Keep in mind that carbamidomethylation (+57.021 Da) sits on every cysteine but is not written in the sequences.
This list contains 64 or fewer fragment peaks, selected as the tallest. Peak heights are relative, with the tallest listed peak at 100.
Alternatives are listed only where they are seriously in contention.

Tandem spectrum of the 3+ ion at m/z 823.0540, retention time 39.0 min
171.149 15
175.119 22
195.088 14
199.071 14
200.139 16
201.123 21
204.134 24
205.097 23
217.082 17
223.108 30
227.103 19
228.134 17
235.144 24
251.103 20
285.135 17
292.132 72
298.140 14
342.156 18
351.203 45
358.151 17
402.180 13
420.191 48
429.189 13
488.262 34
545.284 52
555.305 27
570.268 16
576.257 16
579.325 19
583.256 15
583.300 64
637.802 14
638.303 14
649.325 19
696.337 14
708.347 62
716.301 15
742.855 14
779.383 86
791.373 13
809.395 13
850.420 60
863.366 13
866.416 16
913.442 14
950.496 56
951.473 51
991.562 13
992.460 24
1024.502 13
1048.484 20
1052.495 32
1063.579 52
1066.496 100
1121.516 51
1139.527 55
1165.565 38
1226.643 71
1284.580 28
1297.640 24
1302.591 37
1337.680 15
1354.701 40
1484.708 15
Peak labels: 204.134 [y2] | 351.203 [y3] | 488.262 [y4] | 545.284 [y5] | 708.347 [y6] | 779.383 [y7] | 850.420 [y8] | 951.473 [y9] | 1066.496 [y10] | 1165.565 [y11] | 205.097 [b2] | 583.300 [b5] | 809.395 [b7] | 866.416 [b8] | 1052.495 [b9] | 1139.527 [b10] | 570.268 [b10^2] | 1302.591 [b11] | 1048.484 [y10-H2O] | 1121.516 [b10-H2O] | 1284.580 [b11-H2O] | 555.305 [a5] | 1024.502 [a9] | 195.088 [GH internal] | 199.071 [DT-H2O internal] | 217.082 [DT internal] | 223.108 [SY-CO internal] | 227.103 [PE internal] | 251.103 [SY internal] | 285.135 [HF internal] | 342.156 [GHF internal] | 358.151 [YGH internal] | 429.189 [AYGH internal]
Peptide candidates:
#1 FGLQHPEGWSYVDTAAYGHFGK | firm, 99%
Modified residues: none
Explained intensity: 60%
Bond coverage: 16 of 21
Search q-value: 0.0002
Protein: S-adenosylmethionine synthase (metK, B5Y952)
Observed mass: 2466.140 Da
Residues whose order the peaks leave open: F1-G2, L3-H5, P6-E7, G21-K22

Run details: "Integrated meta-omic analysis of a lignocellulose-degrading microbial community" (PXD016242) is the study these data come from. Conditions of this sample: organism: SEM1b microbial consortium (Ruminiclostridium thermocellum, Coprothermobacter proteolyticus, Methanothermobacter thermautotrophicus and others); material: cells from culture; medium: spruce cellulose medium; time: 23 h. The peptides result from digestion with trypsin. Data were collected with HCD fragmentation on Q Exactive.